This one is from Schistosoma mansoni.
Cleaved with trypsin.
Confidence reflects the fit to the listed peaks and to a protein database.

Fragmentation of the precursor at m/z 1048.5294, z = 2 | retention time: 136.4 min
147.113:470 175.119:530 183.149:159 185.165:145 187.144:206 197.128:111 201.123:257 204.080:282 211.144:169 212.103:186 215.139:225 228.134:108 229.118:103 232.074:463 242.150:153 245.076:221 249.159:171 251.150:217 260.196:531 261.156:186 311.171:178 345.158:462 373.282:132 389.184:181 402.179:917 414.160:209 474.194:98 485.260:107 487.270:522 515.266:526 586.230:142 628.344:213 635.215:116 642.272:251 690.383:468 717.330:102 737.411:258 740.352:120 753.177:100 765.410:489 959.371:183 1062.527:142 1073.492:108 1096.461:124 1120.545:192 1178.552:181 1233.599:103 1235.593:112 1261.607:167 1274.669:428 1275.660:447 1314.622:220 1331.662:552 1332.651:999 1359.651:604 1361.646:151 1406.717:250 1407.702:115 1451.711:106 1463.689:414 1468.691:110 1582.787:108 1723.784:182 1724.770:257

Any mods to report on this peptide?
Yes, this peptide carries carbamidomethylation on C1.

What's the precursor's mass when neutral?
Multiplying (m/z − 1.00728) by 2 gives a neutral mass of 2095.044 Da.

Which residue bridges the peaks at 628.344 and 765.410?
The peaks are 137.066 apart, matching histidine (H) with residue mass 137.059.

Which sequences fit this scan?
  C[Carbamidomethyl]ALGIIHPNSDIDGMEILK: almost certain, 99%

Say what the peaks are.
402.179	b4
1331.662	y12
260.196	y2
515.266	b5
487.270	a5
765.410	b7
147.113	y1
690.383	y6
232.074	b2
345.158	b3
1463.689	b14
204.080	a2
737.411	a7
201.123	internal-DI-CO
642.272	internal-PNSDID
1314.622	y12-NH3
251.150	internal-IH
628.344	b6
414.160	internal-PNSD
1120.545	y10
212.103	internal-PN
1723.784	b16
1178.552	b11
242.150	internal-ALG
373.282	y3
1468.691	y13
1451.711	y13-NH3
229.118	internal-DI

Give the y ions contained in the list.
y1, y2, y3, y6, y10, y12 and y13.

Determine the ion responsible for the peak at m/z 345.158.
At m/z 345.158: b3, corresponding to the first 3 residues (CAL), charge 1+.